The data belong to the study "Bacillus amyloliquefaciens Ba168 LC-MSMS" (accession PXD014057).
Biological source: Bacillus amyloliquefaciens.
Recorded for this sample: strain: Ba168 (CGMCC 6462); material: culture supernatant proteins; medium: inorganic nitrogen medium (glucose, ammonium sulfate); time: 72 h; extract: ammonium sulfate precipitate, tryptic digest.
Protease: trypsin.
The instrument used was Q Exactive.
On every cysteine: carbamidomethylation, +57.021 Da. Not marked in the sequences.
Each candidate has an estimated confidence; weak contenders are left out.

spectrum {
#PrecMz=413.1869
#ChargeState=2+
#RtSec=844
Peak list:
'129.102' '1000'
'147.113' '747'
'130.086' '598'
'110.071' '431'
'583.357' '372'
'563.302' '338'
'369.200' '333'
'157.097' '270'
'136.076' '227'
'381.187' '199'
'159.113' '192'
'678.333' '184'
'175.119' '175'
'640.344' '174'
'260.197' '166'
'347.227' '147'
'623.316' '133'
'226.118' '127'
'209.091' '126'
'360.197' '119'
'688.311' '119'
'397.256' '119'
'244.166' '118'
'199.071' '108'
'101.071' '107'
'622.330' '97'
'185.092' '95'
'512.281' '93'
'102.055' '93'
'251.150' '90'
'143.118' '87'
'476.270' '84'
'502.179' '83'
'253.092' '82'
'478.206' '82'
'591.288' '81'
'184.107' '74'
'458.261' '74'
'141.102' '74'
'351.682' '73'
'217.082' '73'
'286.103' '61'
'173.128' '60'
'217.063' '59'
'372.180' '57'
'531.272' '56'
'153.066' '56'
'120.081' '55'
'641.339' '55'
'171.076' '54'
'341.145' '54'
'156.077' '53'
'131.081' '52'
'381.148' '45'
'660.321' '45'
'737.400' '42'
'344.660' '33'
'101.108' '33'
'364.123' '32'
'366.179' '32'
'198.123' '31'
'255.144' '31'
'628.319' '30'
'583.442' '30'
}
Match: M[Oxidation]DSESLK, near certain
Modified residues: oxidation on M1
Chemical formula: C32H56N8O15S
Monoisotopic mass: 824.3586 Da
Intensity explained: 44%
Precursor neutral mass: 824.359 Da
Order taken from the database: none
Peak labels: 101.108 imm K | 102.055 imm E | 129.102 y1-H2O | 130.086 y1-NH3 | 147.113 y1 | 199.071 b2-CH4SO | 260.197 y2 | 286.103 b3-CH4SO | 347.227 y3 | 381.187 prec-CH4SO²⁺ | 458.261 y4-H2O | 476.270 y4 | 502.179 b5-CH4SO | 563.302 y5 | 660.321 y6-H2O | 678.333 y6